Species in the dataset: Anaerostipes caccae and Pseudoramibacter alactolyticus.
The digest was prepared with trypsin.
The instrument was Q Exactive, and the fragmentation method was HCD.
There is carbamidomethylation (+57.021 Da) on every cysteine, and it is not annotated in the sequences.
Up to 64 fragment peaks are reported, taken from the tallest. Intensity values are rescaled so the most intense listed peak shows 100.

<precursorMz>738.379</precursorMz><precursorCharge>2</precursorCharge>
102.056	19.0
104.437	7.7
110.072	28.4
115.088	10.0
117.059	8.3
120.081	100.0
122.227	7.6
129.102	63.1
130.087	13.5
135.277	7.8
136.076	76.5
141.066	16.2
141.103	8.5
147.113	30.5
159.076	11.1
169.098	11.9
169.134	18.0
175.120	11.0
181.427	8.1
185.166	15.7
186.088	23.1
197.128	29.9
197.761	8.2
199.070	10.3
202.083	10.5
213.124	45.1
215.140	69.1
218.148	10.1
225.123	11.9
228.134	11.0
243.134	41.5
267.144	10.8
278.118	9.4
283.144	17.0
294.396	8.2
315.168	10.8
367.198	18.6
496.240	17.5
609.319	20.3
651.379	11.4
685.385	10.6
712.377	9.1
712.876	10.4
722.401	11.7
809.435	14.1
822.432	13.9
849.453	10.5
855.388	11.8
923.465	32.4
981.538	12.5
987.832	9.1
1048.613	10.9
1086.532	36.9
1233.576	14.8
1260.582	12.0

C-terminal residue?
Lysine (K)

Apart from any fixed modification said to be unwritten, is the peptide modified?
No.

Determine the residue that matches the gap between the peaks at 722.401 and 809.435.
A gap of 87.034 fits serine (S), residue mass 87.032.

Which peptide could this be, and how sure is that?
ELFYNSILEGYK
Confidence: 99%
Other possibilities: none

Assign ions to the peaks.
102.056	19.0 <a1>
104.437	7.7 <?>
110.072	28.4 <?>
115.088	10.0 <?>
117.059	8.3 <?>
120.081	100.0 <imm F>
122.227	7.6 <?>
129.102	63.1 <y1-H2O>
130.087	13.5 <y1-NH3>
135.277	7.8 <?>
136.076	76.5 <imm Y>
141.066	16.2 <?>
141.103	8.5 <?>
147.113	30.5 <y1>
159.076	11.1 <?>
169.098	11.9 <?>
169.134	18.0 <?>
175.120	11.0 <?>
181.427	8.1 <?>
185.166	15.7 <?>
186.088	23.1 <?>
197.128	29.9 <?>
197.761	8.2 <?>
199.070	10.3 <?>
202.083	10.5 <?>
213.124	45.1 <?>
215.140	69.1 <a2>
218.148	10.1 <?>
225.123	11.9 <b2-H2O>
228.134	11.0 <?>
243.134	41.5 <b2>
267.144	10.8 <?>
278.118	9.4 <?>
283.144	17.0 <?>
294.396	8.2 <?>
315.168	10.8 <?>
367.198	18.6 <y3>
496.240	17.5 <y4>
609.319	20.3 <y5>
651.379	11.4 <?>
685.385	10.6 <?>
712.377	9.1 <?>
712.876	10.4 <?>
722.401	11.7 <y6>
809.435	14.1 <y7>
822.432	13.9 <?>
849.453	10.5 <?>
855.388	11.8 <?>
923.465	32.4 <y8>
981.538	12.5 <?>
987.832	9.1 <?>
1048.613	10.9 <?>
1086.532	36.9 <y9>
1233.576	14.8 <?>
1260.582	12.0 <?>

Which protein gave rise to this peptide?
3-dehydroquinate synthase (ANACAC_02588, B0MG78, Anaerostipes caccae), residues 351 to 362.

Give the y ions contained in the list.
y1, y3, y4, y5, y6, y7, y8 and y9.

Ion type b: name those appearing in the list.
b2.